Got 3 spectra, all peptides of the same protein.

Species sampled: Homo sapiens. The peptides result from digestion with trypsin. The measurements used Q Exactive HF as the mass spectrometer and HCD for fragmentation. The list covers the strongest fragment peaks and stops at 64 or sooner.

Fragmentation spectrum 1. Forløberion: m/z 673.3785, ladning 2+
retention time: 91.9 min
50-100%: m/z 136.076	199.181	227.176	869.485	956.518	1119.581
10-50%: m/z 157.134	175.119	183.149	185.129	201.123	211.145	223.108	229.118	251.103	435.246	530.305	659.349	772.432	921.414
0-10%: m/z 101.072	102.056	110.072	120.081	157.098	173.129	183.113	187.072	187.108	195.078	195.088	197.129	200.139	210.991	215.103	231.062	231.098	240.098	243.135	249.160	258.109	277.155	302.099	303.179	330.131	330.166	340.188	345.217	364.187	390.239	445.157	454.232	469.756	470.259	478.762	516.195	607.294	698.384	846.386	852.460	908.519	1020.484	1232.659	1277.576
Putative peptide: LLYSPIENIQR
Est. probability: 0.99
Fragment ions: y1+ at 175.119, y2+ at 303.179, y4+ at 530.305, y5+ at 659.349, y6+ at 772.432, y7+ at 869.485, y7++ at 435.246, y8+ at 956.518, y8++ at 478.762, y9+ at 1119.581, y10+ at 1232.659, b2+ at 227.176, b3+ at 390.239, y7-NH3+ at 852.460, y8-H2O++ at 469.756, a2+ at 199.181, internal PI-CO at 183.149, internal PI at 211.145, internal YS-CO at 223.108, internal IE at 243.135, internal LY-CO at 249.160, internal YS at 251.103, internal LY at 277.155, internal PIE at 340.188, internal LYS at 364.187, internal PIEN at 454.232, internal IENI at 470.259, imm. Q at 101.072, imm. E at 102.056, imm. Y at 136.076

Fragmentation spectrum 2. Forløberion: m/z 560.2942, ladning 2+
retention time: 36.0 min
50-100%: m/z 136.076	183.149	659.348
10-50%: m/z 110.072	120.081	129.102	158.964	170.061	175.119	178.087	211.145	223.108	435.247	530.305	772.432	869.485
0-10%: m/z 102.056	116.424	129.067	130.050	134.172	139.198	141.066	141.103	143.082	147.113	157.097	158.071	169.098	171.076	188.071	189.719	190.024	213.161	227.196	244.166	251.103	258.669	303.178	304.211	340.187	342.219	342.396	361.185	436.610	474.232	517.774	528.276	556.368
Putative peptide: YSPIENIQR
Est. probability: 0.99
Fragment ions: y1+ at 175.119, y2+ at 303.178, y4+ at 530.305, y5+ at 659.348, y6+ at 772.432, y7+ at 869.485, y7++ at 435.247, b2+ at 251.103, a2+ at 223.108, internal PI-CO at 183.149, internal PI at 211.145, internal PIE at 340.187, imm. E at 102.056, imm. Y at 136.076

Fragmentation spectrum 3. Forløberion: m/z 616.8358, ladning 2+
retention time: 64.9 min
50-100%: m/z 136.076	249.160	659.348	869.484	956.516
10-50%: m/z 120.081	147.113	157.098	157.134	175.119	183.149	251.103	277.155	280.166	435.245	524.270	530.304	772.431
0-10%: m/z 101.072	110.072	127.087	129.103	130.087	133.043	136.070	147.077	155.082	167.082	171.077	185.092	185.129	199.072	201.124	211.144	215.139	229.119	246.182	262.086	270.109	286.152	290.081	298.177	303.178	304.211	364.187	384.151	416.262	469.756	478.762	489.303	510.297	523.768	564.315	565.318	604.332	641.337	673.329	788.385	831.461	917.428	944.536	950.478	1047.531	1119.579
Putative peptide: LYSPIENIQR
Est. probability: 0.99
Fragment ions: y1+ at 175.119, y2+ at 303.178, y3+ at 416.262, y4+ at 530.304, y5+ at 659.348, y6+ at 772.431, y7+ at 869.484, y7++ at 435.245, y8+ at 956.516, y8++ at 478.762, y9+ at 1119.579, b2+ at 277.155, b3+ at 364.187, y2-NH3+ at 286.152, y5-H2O+ at 641.337, y8-H2O++ at 469.756, a2+ at 249.160, internal SP-CO at 157.098, internal SP-H2O at 167.082, internal PI-CO at 183.149, internal SP at 185.092, internal PI at 211.144, internal YS at 251.103, internal SPI-H2O at 280.166, internal SPI at 298.177, imm. Q at 101.072, imm. Y at 136.076

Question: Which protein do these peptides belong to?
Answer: Catenin beta-1 (CTNNB1, P35222).

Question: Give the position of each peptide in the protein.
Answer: LLYSPIENIQR (602-612), LYSPIENIQR (603-612), YSPIENIQR (604-612).

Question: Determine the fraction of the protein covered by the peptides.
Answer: Covered residues: 11/781 (1%).